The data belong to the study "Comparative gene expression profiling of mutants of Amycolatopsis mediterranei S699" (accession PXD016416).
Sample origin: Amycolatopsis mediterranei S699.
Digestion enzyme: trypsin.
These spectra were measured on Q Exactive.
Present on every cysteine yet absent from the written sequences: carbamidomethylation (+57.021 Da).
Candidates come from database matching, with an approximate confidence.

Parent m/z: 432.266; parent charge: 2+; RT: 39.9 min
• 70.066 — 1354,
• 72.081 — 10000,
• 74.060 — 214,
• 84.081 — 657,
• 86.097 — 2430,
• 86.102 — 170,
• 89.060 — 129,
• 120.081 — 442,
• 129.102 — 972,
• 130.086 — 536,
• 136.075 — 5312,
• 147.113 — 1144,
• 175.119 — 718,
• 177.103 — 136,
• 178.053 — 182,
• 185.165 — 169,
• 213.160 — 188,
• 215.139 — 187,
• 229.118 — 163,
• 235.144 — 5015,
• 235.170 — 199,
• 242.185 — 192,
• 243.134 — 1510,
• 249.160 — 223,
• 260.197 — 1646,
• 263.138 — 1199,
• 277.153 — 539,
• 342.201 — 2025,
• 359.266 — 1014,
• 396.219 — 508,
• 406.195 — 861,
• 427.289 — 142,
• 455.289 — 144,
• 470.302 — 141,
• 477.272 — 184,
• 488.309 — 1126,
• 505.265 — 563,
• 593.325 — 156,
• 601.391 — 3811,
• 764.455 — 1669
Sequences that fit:
- VYLEVLK, 99%
Modified residues: none
Elemental formula: C42H70N8O11
Explained intensity: 91%
Source protein: Hydrolase (RAM_44560, A0A9R0UDR1)
Location: 78-84
Measured neutral mass: 862.517 Da
Fragment annotation: 72.081 imm. V; 84.081 imm. K-NH3; 86.097 imm. L/I; 129.102 y1-H2O+; 130.086 y1-NH3+; 136.075 imm. Y; 147.113 y1+; 185.165 int(VL-CO); 213.160 int(VL); 215.139 int(LE-CO); 229.118 int(EV); 235.144 a2+; 242.185 y2-H2O+; 243.134 int(LE); 249.160 int(YL-CO); 260.197 y2+; 263.138 b2+; 277.153 int(YL); 342.201 int(LEV); 359.266 y3+; 406.195 int(YLE); 455.289 int(LEVL); 470.302 y4-H2O+; 477.272 a4+; 488.309 y4+; 505.265 b4+; 601.391 y5+; 764.455 y6+